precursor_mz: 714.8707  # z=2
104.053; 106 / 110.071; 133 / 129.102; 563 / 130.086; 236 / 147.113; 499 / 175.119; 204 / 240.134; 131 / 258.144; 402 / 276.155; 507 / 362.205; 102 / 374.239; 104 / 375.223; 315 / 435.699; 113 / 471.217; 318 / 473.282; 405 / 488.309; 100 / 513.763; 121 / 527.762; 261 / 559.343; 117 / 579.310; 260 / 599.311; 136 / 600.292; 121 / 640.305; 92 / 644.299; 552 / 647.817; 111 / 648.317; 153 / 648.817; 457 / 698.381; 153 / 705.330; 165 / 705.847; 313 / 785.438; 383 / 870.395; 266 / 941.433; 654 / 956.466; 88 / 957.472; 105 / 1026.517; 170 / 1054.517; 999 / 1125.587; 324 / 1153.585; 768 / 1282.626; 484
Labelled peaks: 147.113 = y(1) +K, 276.155 = y(2) +E, 375.223 = y(3) +V, 488.309 = y(4) +L, 559.343 = y(5) +A, 785.438 = y(7) +PE, 579.310 = y(10) 2+ +TRD, 644.299 = b(6), 870.395 = b(8) +PE, 435.699 = b(8) 2+, 941.433 = b(9) +A, 471.217 = b(9) 2+, 1054.517 = b(10) +L, 527.762 = b(10) 2+, 1153.585 = b(11) +V, 1282.626 = b(12) +E, 129.102 = y(1)-H2O, 130.086 = y(1)-NH3, 258.144 = y(2)-H2O, 1026.517 = a(10), 1125.587 = a(11)
Matches: {"AAETRDPEALVEK": "99%"}
Modified residues: none
Formula: C60H101N17O23
Monoisotopic mass: 1427.7256 Da
Precursor error: +0.9 ppm
Backbone bonds with an ion: 7 of 12
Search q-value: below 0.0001
From protein: Sel1 domain protein repeat-containing protein (Amuc_2163, B2UPU2)
Position in protein: 785-797
Species: Akkermansia muciniphila
Order not fixed by the main ion series: A1-E3, T4-D6, P7-E8

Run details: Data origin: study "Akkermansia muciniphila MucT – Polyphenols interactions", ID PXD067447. Biological source: Akkermansia muciniphila ATCC BAA-835. The proteins had been digested by trypsin. Instrument and fragmentation method: Orbitrap Exploris 480, HCD.